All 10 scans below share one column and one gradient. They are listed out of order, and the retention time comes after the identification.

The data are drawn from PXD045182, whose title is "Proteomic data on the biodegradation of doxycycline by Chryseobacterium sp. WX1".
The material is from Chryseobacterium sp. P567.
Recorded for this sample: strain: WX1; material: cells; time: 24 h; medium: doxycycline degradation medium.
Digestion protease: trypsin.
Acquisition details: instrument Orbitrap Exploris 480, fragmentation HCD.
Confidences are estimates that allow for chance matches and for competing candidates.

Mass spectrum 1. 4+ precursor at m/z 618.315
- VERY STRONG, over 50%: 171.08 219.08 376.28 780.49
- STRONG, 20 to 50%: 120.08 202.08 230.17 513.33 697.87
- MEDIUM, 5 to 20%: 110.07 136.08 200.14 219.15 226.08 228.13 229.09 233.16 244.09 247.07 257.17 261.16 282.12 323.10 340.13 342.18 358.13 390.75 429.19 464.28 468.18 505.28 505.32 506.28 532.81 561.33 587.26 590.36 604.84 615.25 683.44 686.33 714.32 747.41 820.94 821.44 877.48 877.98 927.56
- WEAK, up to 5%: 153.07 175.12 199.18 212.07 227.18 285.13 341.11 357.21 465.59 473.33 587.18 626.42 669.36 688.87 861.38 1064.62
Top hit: DMENNILFVGEGSHFPGLHK[TMT6plex]
Estimated confidence: almost certain, 99%
Alternative assignments: none found
Annotated peaks:
780.49: y5
376.28: y1
219.08: a2
120.08: Imm-F
697.87: y11²⁺
230.17: tag ion
513.33: y2
110.07: Imm-H
747.41: y12²⁺
927.56: y6
233.16: internal-LF-CO
821.44: y13²⁺ M+1
247.07: b2
820.94: y13²⁺
229.09: internal-NN
390.75: y5²⁺
200.14: internal-NI-CO
604.84: y9²⁺
261.16: internal-LF
340.13: internal-ENN-H2O
257.17: y2²⁺
683.44: y4
342.18: internal-NNI
877.98: y14²⁺ M+1
464.28: y6²⁺
358.13: internal-ENN
244.09: internal-EN
226.08: internal-EN-H2O
532.81: y7²⁺
228.13: internal-NI
877.48: y14²⁺
282.12: internal-GSH
429.19: internal-GSHF
285.13: internal-HF
227.18: internal-IL
465.59: y11³⁺
669.36: y10²⁺
626.42: y3
1064.62: y7
688.87: y11-H2O²⁺
199.18: internal-IL-CO
587.18: b5-NH3
RT: 36.8 min

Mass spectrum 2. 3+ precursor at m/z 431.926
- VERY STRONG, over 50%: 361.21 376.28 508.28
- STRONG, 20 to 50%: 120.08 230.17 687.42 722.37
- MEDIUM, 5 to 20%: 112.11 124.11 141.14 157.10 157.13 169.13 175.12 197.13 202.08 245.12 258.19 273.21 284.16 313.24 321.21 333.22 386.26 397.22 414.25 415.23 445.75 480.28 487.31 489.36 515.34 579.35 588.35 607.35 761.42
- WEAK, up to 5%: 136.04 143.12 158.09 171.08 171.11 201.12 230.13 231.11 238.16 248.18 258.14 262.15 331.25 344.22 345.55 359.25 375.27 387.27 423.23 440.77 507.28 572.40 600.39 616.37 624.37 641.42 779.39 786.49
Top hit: [TMT6plex]-MFVDT[Dehydrated]LK[TMT6plex]
Estimated confidence: highly likely, 90%
Alternative assignments: none found
Annotated peaks:
376.28: y1
508.28: b2
361.21: b1
687.42: y4
120.08: Imm-F
230.17: tag ion
722.37: b4
607.35: b3
480.28: a2
489.36: y2
333.22: a1
579.35: a3
197.13: internal-T[Dehydrated]L
169.13: internal-T[Dehydrated]L-CO
344.22: y4²⁺
572.40: y3
359.25: y1-NH3
786.49: y5
RT: 35.4 min

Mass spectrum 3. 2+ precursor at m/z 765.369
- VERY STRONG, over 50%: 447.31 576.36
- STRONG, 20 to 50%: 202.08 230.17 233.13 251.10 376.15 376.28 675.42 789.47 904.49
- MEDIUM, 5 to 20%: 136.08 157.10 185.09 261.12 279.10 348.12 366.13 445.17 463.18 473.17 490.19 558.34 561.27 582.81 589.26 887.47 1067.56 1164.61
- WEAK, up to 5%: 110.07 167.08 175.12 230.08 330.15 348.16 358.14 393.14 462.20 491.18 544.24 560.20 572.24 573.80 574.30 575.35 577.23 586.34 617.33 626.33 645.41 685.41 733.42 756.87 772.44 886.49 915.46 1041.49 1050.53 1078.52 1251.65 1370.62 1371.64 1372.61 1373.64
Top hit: DYSPYDNVEAK[TMT6plex]
Estimated confidence: almost certain, 99%
Alternative assignments: none found
Annotated peaks:
576.36: y3
447.31: y2
251.10: a2
904.49: y6
233.13: internal-PY-CO
376.28: y1
789.47: y5
376.15: internal-PYD
675.42: y4
230.17: tag ion
1164.61: y8
1067.56: y7
136.08: Imm-Y
279.10: b2
490.19: internal-PYDN
582.81: y8²⁺
261.12: internal-PY
558.34: y3-H2O
445.17: b4-H2O
589.26: internal-PYDNV
185.09: internal-SP
463.18: b4
348.12: b3-H2O
887.47: y6-NH3
366.13: b3
157.10: internal-SP-CO
330.15: internal-YSP-H2O
393.14: internal-YDN
772.44: y5-NH3
167.08: internal-SP-H2O
348.16: internal-YSP
574.30: y8-NH3²⁺
573.80: y8-H2O²⁺
1050.53: y7-NH3
230.08: internal-DN
1251.65: y9
886.49: y6-H2O
626.33: y9²⁺
RT: 22.5 min

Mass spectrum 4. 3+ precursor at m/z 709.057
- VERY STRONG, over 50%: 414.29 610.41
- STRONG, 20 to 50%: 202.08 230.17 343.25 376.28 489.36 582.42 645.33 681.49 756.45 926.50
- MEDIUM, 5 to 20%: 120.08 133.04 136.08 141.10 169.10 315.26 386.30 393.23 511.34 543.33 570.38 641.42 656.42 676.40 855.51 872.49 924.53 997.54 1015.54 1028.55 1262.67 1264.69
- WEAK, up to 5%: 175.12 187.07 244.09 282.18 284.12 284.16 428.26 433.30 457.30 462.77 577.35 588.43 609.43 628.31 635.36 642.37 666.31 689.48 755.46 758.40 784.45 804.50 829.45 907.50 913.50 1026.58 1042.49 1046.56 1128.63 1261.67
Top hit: [TMT6plex]-GLGLADVC[Carbamidomethyl]LAPAIPSNTAR
Estimated confidence: highly likely, 95%
Alternative assignments: none found
Annotated peaks:
926.50: y9
756.45: b6
230.17: tag ion
645.33: y6
855.51: b7
133.04: Imm-C(cam)
1015.54: b8
570.38: b4
641.42: b5
997.54: y10
457.30: b3
175.12: y1
628.31: y6-NH3
282.18: internal-LAP
1128.63: b9
829.45: y8
RT: 39.0 min

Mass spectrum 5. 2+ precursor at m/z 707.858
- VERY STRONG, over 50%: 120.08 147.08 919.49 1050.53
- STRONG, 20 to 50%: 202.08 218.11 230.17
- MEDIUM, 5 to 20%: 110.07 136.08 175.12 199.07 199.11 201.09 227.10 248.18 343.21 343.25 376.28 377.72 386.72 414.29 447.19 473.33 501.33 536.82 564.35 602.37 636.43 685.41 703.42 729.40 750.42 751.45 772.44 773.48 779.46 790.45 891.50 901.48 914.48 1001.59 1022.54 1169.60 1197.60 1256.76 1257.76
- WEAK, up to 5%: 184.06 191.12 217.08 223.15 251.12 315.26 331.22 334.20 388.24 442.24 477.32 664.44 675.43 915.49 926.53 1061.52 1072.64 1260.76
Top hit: [TMT6plex]-TGITTSEMFAQ
Estimated confidence: almost certain, 99%
Alternative assignments: none found
Annotated peaks:
919.49: b7
120.08: Imm-F
147.08: y1
1050.53: b8
218.11: y2
230.17: tag ion
501.33: b3
891.50: a7
703.42: b5
602.37: b4
790.45: b6
201.09: y2-NH3
772.44: b6-H2O
901.48: b7-H2O
1197.60: b9
1022.54: a8
1169.60: a9
473.33: a3
685.41: b5-H2O
199.07: internal-SE-H2O
388.24: b2
217.08: internal-SE
331.22: b1
675.43: a5
RT: 32.5 min

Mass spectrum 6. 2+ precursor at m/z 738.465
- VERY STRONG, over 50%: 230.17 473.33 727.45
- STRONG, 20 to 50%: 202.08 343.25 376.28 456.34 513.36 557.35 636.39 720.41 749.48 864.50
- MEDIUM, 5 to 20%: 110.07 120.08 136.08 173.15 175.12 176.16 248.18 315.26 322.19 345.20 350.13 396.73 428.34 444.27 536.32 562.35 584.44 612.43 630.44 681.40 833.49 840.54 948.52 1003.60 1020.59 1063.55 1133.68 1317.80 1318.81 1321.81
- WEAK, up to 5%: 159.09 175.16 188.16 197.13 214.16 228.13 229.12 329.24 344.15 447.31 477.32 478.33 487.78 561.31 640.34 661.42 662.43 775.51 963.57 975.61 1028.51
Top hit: [TMT6plex]-LIGVN[Deamidated]LYPK[TMT6plex]
Estimated confidence: almost certain, 99%
Alternative assignments: none found
Annotated peaks:
473.33: y2
230.17: tag ion
727.45: b5
749.48: y4
343.25: b1
376.28: y1
513.36: b3
456.34: b2
864.50: y5
636.39: y3
612.43: b4
136.08: Imm-Y
315.26: a1
840.54: b6
1003.60: b7
1020.59: y7
1133.68: y8
584.44: a4
428.34: a2
975.61: a7
963.57: y6
229.12: internal-N[Deamidated]L
RT: 38.1 min

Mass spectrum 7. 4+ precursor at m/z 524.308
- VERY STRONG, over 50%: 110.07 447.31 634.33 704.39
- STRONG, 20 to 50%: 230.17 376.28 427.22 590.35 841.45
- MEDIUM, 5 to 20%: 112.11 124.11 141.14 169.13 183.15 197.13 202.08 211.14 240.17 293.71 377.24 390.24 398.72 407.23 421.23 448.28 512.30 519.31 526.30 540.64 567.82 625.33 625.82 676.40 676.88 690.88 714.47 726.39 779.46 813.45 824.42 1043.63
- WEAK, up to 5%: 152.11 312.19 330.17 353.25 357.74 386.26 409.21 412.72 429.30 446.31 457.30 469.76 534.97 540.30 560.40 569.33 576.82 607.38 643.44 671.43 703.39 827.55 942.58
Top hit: [TMT6plex]-FAAANHPLTDLAT[Dehydrated]IAK[TMT6plex]
Estimated confidence: highly likely, 90%
Alternative assignments: none found
Annotated peaks:
447.31: y2
110.07: Imm-H
704.39: b5
634.33: b10²⁺
376.28: y1
427.22: internal-PLTD
841.45: b6
230.17: tag ion
590.35: b4
714.47: y5
183.15: internal-PL-CO
421.23: b6²⁺
519.31: b3
211.14: internal-PL
690.88: b11²⁺
625.82: b10-NH3²⁺
526.30: b8²⁺
169.13: internal-T[Dehydrated]I-CO
448.28: b2
197.13: internal-T[Dehydrated]I
676.40: a5
813.45: a6
625.33: b10-H2O²⁺
824.42: b6-NH3
567.82: b9-H2O²⁺
1043.63: y8
726.39: b12²⁺
377.24: b1
560.40: y3
827.55: y6
540.30: internal-PLTDL
357.74: y5²⁺
469.76: b7²⁺
312.19: internal-PLT
576.82: b9²⁺
330.17: internal-LTD
429.30: y2-H2O
942.58: y7
412.72: b6-NH3²⁺
643.44: y4
RT: 36.3 min

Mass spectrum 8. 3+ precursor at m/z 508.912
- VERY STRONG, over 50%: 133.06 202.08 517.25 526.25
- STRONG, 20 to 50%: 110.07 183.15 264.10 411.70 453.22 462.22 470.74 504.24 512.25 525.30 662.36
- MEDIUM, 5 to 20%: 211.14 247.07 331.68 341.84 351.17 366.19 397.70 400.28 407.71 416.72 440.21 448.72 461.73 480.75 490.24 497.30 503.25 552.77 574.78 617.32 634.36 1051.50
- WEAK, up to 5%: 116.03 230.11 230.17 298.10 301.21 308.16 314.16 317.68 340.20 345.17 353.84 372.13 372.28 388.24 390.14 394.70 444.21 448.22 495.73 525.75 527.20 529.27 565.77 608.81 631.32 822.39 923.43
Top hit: [TMT6plex]-TGHHC[Carbamidomethyl]TQPIMN
Estimated confidence: almost certain, 99%
Alternative assignments: none found
Annotated peaks:
133.06: y1
526.25: b7²⁺
517.25: b7-H2O²⁺
453.22: b6-H2O²⁺
525.30: b3
183.15: internal-PI-CO
411.70: b5²⁺
462.22: b6²⁺
264.10: y2
110.07: Imm-H
662.36: b4
331.68: b4²⁺
574.78: b8²⁺
1051.50: b7
247.07: y2-NH3
497.30: a3
634.36: a4
211.14: internal-PI
230.17: tag ion
631.32: b9²⁺
388.24: b2
822.39: b5
923.43: b6
527.20: internal-HC[Carbamidomethyl]TQ
565.77: b8-H2O²⁺
298.10: internal-HC[Carbamidomethyl]
372.13: internal-C[Carbamidomethyl]TQ-H2O
230.11: internal-TQ
116.03: y1-NH3
390.14: internal-C[Carbamidomethyl]TQ
RT: 11.5 min

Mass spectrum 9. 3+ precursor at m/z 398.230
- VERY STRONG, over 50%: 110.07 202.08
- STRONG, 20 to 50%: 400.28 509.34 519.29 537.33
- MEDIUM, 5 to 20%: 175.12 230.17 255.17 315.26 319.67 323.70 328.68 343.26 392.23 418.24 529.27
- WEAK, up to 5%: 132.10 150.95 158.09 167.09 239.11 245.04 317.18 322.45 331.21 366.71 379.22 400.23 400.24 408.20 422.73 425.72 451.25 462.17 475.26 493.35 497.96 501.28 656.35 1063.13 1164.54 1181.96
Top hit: [TMT6plex]-IGHHTSGVR
Estimated confidence: almost certain, 99%
Alternative assignments: none found
Annotated peaks:
110.07: Imm-H
519.29: y5
537.33: b3
400.28: b2
509.34: a3
319.67: y6-H2O²⁺
418.24: y4
392.23: precursor-H2O³⁺
175.12: y1
230.17: tag ion
343.26: b1
328.68: y6²⁺
315.26: a1
158.09: y1-NH3
331.21: y3
656.35: y6
501.28: y5-H2O
239.11: internal-HT
451.25: b7-H2O²⁺
425.72: y8²⁺
379.22: b5-H2O²⁺
422.73: b6-H2O²⁺
400.23: y4-H2O
RT: 7.9 min

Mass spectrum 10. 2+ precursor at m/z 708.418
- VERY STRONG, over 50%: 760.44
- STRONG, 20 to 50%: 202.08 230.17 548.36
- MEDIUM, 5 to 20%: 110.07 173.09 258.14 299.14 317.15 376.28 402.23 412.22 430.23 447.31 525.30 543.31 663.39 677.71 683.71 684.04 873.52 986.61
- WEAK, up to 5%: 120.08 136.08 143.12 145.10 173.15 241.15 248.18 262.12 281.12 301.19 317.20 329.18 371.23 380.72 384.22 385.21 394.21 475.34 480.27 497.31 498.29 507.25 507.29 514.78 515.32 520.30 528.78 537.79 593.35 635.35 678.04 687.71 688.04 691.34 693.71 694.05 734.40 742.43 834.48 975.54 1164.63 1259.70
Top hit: TASGIIIPDTAK[TMT6plex]
Estimated confidence: almost certain, 99%
Alternative assignments: none found
Annotated peaks:
760.44: y5
230.17: tag ion
548.36: y3
873.52: y6
376.28: y1
430.23: b5
412.22: b5-H2O
402.23: a5
299.14: b4-H2O
986.61: y7
525.30: b6-H2O
317.15: b4
447.31: y2
543.31: b6
258.14: internal-SGI
663.39: y4
173.09: b2
371.23: internal-SGII
329.18: internal-ASGI
515.32: a6
742.43: y5-H2O
145.10: a2
RT: 28.6 min